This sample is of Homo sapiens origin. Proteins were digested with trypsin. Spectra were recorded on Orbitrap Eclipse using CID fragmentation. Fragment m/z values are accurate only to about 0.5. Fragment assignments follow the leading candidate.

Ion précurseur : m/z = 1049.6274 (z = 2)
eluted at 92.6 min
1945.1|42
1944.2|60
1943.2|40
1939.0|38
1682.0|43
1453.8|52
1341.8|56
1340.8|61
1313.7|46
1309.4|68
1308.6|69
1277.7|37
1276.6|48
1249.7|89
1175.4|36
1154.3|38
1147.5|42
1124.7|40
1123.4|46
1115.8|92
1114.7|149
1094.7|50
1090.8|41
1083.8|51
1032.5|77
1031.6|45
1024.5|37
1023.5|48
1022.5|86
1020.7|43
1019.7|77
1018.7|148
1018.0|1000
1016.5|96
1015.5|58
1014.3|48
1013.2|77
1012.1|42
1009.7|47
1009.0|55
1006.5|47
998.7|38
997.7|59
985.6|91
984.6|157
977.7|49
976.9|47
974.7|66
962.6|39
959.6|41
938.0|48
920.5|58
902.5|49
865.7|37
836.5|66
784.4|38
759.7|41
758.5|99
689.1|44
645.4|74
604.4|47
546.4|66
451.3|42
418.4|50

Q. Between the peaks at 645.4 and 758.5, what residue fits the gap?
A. Peak-to-peak difference 113.1; matches leucine or isoleucine (L/I), residue mass 113.1.

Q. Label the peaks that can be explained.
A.
451.3  y1
784.4  y4
984.6  y6
1083.8  y7
1340.8  y10
1453.8  y11
418.4  b1
546.4  b2
645.4  b3
758.5  b4
902.5  b6
1015.5  b7
1114.7  b8
997.7  b7-H2O
759.7  b4 iso1
985.6  y6 iso1
1115.8  b8 iso1
1341.8  y10 iso1

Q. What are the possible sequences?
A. (tmtpro)-IQVLGSLVSLEM(ox)GK(tmtpro) (near certain)

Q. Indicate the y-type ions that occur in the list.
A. y1, y4, y6, y7, y10 and y11.

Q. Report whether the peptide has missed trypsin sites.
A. It has none.